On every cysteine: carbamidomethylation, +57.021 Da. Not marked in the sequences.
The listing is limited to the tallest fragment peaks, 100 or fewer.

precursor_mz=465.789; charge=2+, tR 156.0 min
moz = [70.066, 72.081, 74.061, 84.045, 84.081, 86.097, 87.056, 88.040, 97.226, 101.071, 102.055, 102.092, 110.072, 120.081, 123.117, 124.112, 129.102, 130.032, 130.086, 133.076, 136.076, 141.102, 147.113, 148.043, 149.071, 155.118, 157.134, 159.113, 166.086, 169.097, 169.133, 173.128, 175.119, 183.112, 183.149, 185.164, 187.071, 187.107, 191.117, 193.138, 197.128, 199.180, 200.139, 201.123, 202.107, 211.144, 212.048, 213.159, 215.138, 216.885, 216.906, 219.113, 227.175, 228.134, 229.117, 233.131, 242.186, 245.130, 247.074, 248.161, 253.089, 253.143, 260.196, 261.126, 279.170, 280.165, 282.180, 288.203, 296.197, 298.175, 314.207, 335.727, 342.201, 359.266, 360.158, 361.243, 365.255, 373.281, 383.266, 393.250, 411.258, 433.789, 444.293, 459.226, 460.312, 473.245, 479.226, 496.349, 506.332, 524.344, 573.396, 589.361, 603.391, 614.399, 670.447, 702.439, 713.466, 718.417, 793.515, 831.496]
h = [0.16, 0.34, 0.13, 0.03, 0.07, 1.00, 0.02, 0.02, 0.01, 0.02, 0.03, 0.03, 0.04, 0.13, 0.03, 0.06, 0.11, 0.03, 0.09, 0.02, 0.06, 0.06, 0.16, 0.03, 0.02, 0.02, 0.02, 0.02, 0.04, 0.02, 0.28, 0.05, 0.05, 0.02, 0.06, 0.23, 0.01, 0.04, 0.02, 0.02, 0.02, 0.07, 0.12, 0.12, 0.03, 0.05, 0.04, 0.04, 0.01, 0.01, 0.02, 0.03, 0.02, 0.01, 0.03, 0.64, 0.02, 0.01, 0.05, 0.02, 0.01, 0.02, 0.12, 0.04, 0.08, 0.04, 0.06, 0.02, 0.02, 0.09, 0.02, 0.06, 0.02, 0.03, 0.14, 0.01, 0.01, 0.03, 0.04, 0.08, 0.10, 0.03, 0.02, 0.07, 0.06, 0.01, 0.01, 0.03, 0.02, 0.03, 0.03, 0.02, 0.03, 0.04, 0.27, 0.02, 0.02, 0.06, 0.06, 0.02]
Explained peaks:
147.113 → y(1)
260.196 → y(2)
359.266 → y(3)
603.391 → y(5)
718.417 → y(6)
831.496 → y(7)
213.159 → b(2)
459.226 → b(4)
129.102 → y(1)-H2O
130.086 → y(1)-NH3
242.186 → y(2)-H2O
185.164 → a(2)
360.158 → internal IDM
473.245 → internal IDML
72.081 → imm(V)
84.081 → imm(K-NH3)
86.097 → imm(L/I)
88.040 → imm(D)
Best candidate: VIDMLVIK
Match confidence: 95%
Backbone bonds with an ion: 7 of 7
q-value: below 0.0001
Organism: Danio rerio
Neutral mass: 929.563 Da
Another precursor seems to contribute: M[Oxidation]LPLSLLK, charge 2, m/z 465.79; its peaks: b(2) 261.126, y(3) 373.281, y(4) 460.312, y(5) 573.396, y(6) 670.447

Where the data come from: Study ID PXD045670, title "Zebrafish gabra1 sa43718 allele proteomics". Taxonomy: Danio rerio. Sample conditions: material: whole brain homogenate. The peptides come from proteins digested with trypsin. Instrument = Q Exactive.